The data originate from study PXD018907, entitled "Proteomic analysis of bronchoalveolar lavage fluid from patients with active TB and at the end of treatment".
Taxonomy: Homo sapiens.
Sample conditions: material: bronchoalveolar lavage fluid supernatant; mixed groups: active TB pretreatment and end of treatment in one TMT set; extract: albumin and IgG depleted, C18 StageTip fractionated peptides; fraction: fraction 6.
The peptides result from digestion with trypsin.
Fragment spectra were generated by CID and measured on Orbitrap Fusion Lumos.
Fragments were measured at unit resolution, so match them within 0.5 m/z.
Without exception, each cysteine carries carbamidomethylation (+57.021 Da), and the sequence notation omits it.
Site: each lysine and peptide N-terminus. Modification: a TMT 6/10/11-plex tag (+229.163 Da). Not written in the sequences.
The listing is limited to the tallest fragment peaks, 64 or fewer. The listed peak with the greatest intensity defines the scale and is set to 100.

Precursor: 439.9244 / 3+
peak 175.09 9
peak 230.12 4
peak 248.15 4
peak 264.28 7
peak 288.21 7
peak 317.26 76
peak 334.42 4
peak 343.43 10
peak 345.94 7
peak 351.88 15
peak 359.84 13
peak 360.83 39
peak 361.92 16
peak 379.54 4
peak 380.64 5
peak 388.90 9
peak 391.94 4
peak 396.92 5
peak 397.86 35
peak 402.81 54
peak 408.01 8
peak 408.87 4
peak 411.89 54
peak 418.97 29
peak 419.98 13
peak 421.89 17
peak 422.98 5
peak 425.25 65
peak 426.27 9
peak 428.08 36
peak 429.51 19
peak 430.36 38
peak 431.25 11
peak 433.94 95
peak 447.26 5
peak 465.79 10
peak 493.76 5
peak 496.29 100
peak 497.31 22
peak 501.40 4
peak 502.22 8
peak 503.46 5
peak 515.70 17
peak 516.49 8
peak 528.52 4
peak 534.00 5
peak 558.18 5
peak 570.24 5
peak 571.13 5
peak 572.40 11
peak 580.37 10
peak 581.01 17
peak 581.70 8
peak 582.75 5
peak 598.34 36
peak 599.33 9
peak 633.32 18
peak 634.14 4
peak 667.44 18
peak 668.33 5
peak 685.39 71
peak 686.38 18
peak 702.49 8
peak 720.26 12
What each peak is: y1 +R 175.09, y2 +L 288.21, y3 +H 425.25, y4 +A 496.29, y5 +H 633.32, y6 +S 720.26, y6^2 360.83, y9^2 +LPA 501.40, b2 +SL 430.36, b4 +PA 598.34, b5 +S 685.39, b5^2 343.43, b6^2 +H 411.89, b7^2 +A 447.26, b8^2 +H 515.70, b9^2 +L 572.40, y6-H2O^2 351.88, b4-H2O 580.37, b5-H2O 667.44, b6-H2O^2 402.81, y5^2 or b1 317.26, precursor-H2O^3 433.94, y3 isotope 426.27, b2 isotope 431.25, y4 isotope 497.31, b4 isotope 599.33, y5 isotope 634.14, b5-H2O isotope 668.33, b5 isotope 686.38
Rank 1: SLPASHAHLR (99%)
PTMs: only the fixed ones | Monoisotopic mass: 1316.7516 Da | Precursor error: -0.2 ppm | Explained intensity: 71% | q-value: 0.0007 | Source protein: Alpha-2-macroglobulin (A2M, P01023) | Position in protein: 577-586 | Neutral mass: 1316.751 Da